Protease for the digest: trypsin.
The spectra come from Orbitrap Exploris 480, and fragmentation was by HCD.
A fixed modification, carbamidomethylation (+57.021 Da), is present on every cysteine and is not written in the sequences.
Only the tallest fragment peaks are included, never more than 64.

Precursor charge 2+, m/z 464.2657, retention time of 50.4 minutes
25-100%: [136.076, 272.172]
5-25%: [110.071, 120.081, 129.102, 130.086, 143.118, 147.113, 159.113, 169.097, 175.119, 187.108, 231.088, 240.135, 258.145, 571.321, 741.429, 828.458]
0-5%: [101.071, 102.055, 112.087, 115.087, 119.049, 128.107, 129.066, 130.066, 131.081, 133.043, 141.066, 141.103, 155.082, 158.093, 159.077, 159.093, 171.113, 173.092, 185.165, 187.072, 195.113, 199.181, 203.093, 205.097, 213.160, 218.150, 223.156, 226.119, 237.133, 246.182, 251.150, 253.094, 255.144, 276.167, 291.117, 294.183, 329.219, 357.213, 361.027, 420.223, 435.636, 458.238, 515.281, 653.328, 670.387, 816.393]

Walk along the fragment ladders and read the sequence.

For the precursor at m/z 464.2657 in charge state 2+, the neutral mass is 926.517 Da.

For the y series, read from the C-terminus and start from water plus a proton (19.018):
y1 175.119: +156.101 = R
y2 272.172: +97.053 = P
y 458.238: +186.066 = a gap consistent with W, or A + D, or E + G
y 571.321: +113.083 = L/I
y 670.387: +99.066 = V
y 741.429: +71.042 = A
y 828.458: +87.029 = S
Remainder from the last y ion to MH+: 99.07 = V

b series, reading in from the N-terminus, initial value a proton (1.007):
b2 187.108: +186.101 = a gap consistent with S + V
b3 258.145: +71.037 = A
b4 357.213: +99.068 = V

So far the sequence reads VSAVL[186.066]PR, with masses in place of the unread parts. L is written for L/I.

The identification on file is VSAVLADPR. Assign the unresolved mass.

AD accounts for the 186.066 gap (calc. 186.064).
Calculated mass 926.519 Da; observed 926.517 Da.

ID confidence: almost certain, 99%
Ion assignments: R-NH3 immonium 112.087, int SA-CO 131.081, int SA-H2O 141.066, int AV-CO 143.118, y_1-NH3 158.093, int SA 159.077, a_2 159.113, b_2-H2O 169.097, int AV 171.113, y_1 175.119, int VL-CO 185.165, int AD 187.072, b_2 187.108, int VL 213.160, b_3-H2O 240.135, y_2-NH3 255.144, b_3 258.145, y_2 272.172, a_4 329.219, b_4 357.213, y_4 458.238, y_5 571.321, y_6 670.387, y_7 741.429, y_8 828.458